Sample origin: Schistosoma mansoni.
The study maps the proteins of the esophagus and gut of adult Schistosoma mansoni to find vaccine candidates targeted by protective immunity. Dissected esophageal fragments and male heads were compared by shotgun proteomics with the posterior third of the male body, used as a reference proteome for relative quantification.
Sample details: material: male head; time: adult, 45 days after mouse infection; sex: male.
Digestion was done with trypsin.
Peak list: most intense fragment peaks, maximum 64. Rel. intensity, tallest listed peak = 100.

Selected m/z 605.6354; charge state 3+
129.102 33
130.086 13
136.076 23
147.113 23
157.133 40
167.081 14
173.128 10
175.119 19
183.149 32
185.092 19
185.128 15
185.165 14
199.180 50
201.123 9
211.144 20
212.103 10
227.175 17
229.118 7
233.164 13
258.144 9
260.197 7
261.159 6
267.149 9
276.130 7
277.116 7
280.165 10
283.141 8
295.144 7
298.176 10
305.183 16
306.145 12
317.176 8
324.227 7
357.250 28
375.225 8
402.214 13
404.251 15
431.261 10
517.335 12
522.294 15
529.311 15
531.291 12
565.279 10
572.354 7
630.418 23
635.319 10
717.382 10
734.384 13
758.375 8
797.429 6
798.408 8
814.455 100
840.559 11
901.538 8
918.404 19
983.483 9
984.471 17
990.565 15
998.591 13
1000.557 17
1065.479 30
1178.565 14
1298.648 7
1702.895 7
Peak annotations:
a2	157.133
y1-H2O	129.102
y8	1065.479
y1	147.113
y7	918.404
y4	529.311
b2	185.128
y9	1178.565
y1-NH3	130.086
y6	758.375
Top hit: ALSAFFLFC(+57.02)NDERPK (99%)
Calculated monoisotopic mass: 1813.8821 Da; Precursor error: +1.2 ppm; Explained intensity: 21%; Bond coverage: 7 of 14; Species: Schistosoma mansoni; Precursor neutral mass: 1813.884 Da; Stretches of unproven order: A1-L2, S3-F6, N10-D11, E12-P14